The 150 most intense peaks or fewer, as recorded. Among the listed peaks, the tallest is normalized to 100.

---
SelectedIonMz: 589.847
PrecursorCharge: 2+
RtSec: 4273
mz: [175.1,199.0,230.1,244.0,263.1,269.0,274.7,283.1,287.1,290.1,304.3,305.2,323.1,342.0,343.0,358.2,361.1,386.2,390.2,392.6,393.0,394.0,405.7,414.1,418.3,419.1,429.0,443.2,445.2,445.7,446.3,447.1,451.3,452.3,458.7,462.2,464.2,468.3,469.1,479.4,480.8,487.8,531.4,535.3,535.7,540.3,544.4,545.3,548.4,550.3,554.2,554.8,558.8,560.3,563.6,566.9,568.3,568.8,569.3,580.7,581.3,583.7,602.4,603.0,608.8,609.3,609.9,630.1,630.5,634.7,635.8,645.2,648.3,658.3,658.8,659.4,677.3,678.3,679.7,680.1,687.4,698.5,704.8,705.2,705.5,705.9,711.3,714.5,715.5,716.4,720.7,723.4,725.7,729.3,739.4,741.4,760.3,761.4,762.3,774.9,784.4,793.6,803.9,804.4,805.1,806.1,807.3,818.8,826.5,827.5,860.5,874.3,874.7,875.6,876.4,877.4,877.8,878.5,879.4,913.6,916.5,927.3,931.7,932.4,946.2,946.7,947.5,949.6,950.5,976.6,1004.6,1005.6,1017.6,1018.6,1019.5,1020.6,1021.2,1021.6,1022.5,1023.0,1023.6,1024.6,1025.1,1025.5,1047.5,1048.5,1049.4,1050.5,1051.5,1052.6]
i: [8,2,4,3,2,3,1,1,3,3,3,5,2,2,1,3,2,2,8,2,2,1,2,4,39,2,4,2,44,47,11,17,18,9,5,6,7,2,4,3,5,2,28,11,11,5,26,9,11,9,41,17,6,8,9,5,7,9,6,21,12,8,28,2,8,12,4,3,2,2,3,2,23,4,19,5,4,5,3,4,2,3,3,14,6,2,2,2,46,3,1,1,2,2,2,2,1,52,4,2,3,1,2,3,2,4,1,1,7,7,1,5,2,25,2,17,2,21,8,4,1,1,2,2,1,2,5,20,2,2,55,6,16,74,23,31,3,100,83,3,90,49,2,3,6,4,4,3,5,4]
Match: (+304.21)-LLAIC(+57.02)ER, probability 99%
PTMs: a TMTpro tag on the N-terminus and carbamidomethylation on C5; Calculated mass: 1177.6814 Da; Explained intensity: 24%; Bonds covered: 6 of 6; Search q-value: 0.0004; Observed mass: 1177.679 Da; Order not shown by the fragments: none
Peak annotations:
175.1  y1
287.1  y2-17
304.3  y2
390.2  a1
418.3  b1
419.1  b1 iso1
447.1  y3-17
464.2  y3
531.4  b2
580.7  parent-18^2+
602.4  b3
648.3  y5
715.5  b4
716.4  b4 iso1
761.4  y6
762.3  y6 iso1
875.6  b5
876.4  b5 iso1
1004.6  b6
1005.6  b6 iso1

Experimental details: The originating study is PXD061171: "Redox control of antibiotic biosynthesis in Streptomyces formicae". Species sampled: Streptomyces formicae. Proteolysis was carried out with trypsin. Fragmentation was carried out by CID, with Orbitrap Eclipse as the instrument. Fragment masses are of low resolution, good to about 0.5 m/z.